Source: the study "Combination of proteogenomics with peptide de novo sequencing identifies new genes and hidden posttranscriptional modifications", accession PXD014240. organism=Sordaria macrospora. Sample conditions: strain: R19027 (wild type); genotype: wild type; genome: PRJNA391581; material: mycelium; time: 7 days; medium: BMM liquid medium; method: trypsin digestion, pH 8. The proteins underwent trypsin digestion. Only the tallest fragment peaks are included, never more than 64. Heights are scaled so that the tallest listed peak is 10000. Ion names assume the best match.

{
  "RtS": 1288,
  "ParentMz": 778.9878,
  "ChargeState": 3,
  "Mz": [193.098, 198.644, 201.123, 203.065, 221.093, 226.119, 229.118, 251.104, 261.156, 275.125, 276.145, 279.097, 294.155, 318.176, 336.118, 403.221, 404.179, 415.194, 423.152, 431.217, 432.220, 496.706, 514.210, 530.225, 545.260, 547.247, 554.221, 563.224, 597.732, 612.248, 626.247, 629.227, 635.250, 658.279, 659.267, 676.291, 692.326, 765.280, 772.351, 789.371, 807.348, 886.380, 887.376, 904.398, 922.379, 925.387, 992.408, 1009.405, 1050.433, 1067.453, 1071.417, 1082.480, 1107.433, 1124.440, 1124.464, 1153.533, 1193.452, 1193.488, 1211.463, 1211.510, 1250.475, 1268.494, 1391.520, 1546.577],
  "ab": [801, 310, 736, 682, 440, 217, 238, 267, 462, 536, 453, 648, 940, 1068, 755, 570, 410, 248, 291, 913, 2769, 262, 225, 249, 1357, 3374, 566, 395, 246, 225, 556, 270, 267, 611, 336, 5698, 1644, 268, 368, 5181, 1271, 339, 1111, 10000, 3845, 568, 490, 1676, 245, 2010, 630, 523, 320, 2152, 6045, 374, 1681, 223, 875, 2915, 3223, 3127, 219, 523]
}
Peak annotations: 261.156 (y2), 318.176 (y3), 432.220 (y4), 547.247 (y5), 676.291 (y6), 789.371 (y7), 904.398 (y8), 1067.453 (y9), 1124.464 (y10), 1211.510 (y11), 294.155 (b3), 431.217 (b4), 545.260 (b5), 692.326 (b6), 807.348 (b7), 404.179 (b7²⁺), 922.379 (b8), 1009.405 (b9), 1124.440 (b10), 1211.463 (b11), 1268.494 (b12), 1546.577 (b14), 415.194 (y4-NH3), 530.225 (y5-NH3), 658.279 (y6-H2O), 659.267 (y6-NH3), 772.351 (y7-NH3), 886.380 (y8-H2O), 887.376 (y8-NH3), 1050.433 (y9-NH3), 1193.488 (y11-H2O), 276.145 (b3-H2O), 496.706 (b9-NH3²⁺), 1107.433 (b10-NH3), 554.221 (b10-NH3²⁺), 1193.452 (b11-H2O), 597.732 (b11-NH3²⁺), 1250.475 (b12-H2O), 626.247 (b12-NH3²⁺), 765.280 (b14-NH3²⁺), 403.221 (a4), 193.098 (int. GY-CO), 201.123 (int. DL-CO), 203.065 (int. DS), 221.093 (int. GY), 229.118 (int. DL), 251.104 (int. YD-CO), 275.125 (int. HH), 279.097 (int. YD), 336.118 (int. GYD), 423.152 (int. DSGY)
Interpretation: GVHHNFDDSDSGYDLEDNGNK (prob. 0.99)
Modifications: none | Theoretical neutral mass: 2333.9421 Da | Mass error: -0.2 ppm | Bonds covered: 17 of 20 | Organism: Sordaria macrospora | Peptide ends: one end was not made by the enzyme